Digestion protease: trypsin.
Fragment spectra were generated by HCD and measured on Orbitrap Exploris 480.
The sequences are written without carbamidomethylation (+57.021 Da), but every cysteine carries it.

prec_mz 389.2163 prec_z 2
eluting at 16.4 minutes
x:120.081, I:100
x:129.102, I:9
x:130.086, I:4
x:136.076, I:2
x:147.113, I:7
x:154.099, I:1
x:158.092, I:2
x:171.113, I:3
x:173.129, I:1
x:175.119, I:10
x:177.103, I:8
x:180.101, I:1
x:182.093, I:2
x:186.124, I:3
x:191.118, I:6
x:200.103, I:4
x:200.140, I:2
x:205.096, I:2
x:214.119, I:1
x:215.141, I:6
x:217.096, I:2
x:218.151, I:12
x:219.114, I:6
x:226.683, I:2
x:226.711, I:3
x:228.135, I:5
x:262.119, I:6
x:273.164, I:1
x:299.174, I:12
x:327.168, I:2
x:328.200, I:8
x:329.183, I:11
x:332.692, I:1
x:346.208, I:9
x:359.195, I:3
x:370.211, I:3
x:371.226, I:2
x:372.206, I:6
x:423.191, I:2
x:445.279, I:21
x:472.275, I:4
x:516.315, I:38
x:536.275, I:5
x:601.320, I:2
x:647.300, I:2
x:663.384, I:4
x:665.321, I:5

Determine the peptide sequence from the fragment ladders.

The neutral mass calculated from the precursor m/z 389.2163 and charge 2+ is 776.418 Da.

Beginning at water plus a proton (19.018), read the y ions from the C-terminus:
y1 147.113: +128.095 = K
y2 218.151: +71.038 = A
y3 346.208: +128.057 = Q
y4 445.279: +99.071 = V
y5 516.315: +71.036 = A
y6 663.384: +147.069 = F
Interval from the last y ion to the full peptide (MH+): 114.04 = tentatively N, or G + G

These steps get as far as [gap 114.04]FAVQAK, leaving the gaps open.

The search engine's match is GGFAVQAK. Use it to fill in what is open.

114.04 Da is GG, whose residues add up to 114.043.
Its calculated mass is 776.418 Da, and the precursor gives 776.418.

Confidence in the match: near certain
Peak labels:
147.113: y1
218.151: y2
346.208: y3
445.279: y4
516.315: y5
663.384: y6
262.119: b3
129.102: y1-H2O
130.086: y1-NH3
200.140: y2-H2O
328.200: y3-H2O
329.183: y3-NH3
171.113: internal-AV
177.103: internal-GF-CO
191.118: internal-FA-CO
200.103: internal-QA
205.096: internal-GF
219.114: internal-FA
228.135: internal-VQ
299.174: internal-AVQ
370.211: internal-AVQA
120.081: imm. F